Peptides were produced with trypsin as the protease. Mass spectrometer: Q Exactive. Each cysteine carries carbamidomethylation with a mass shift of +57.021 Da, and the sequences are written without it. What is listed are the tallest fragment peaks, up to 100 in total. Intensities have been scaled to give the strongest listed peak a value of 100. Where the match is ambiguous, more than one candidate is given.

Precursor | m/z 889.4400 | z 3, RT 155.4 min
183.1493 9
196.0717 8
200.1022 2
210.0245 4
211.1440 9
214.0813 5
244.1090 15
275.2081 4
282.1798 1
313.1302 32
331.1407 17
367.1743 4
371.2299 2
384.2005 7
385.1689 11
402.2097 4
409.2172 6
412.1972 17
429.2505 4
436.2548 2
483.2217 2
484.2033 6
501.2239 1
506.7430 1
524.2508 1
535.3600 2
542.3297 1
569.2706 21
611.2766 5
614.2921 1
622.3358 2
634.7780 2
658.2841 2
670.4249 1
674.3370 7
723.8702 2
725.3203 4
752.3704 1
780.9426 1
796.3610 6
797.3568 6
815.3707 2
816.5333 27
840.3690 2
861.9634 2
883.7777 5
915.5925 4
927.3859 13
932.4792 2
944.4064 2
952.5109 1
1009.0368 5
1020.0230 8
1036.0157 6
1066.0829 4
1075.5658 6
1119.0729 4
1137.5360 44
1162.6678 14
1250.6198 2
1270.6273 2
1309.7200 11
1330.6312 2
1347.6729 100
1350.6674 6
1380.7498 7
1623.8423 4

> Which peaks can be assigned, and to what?
275.2081: y2, 282.1798: internal PLA, 429.2505: internal PLAF, 483.2217: b5-18, 484.2033: b5-17, 501.2239: b5, 535.3600: y4, 542.3297: internal PLAFI, 611.2766: b6-18, 670.4249: internal PLAFIK, 797.3568: b7-18, 815.3707: b7, 816.5333: y7, 861.9634: y15^2+, 883.7777: precursor-17^3+, 915.5925: y8, 927.3859: b8-17, 944.4064: b8, 1119.0729: y19^2+, 1162.6678: y10, 1309.7200: y11, 1380.7498: y12, 1623.8423: y14

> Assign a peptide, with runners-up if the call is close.
QSDVAQWEVNEAFSCVPLAFIKK, probability 90%
Probable co-eluting peptide: GWSVPLPIMANSDFSR, 2+, precursor 888.94. Ions: 244.1090: b2, 331.1407: b3, 409.2172: y3, 725.3203: y6, 796.3610: y7, 1137.5360: y10, 1250.6198: y11, 1347.6729: y12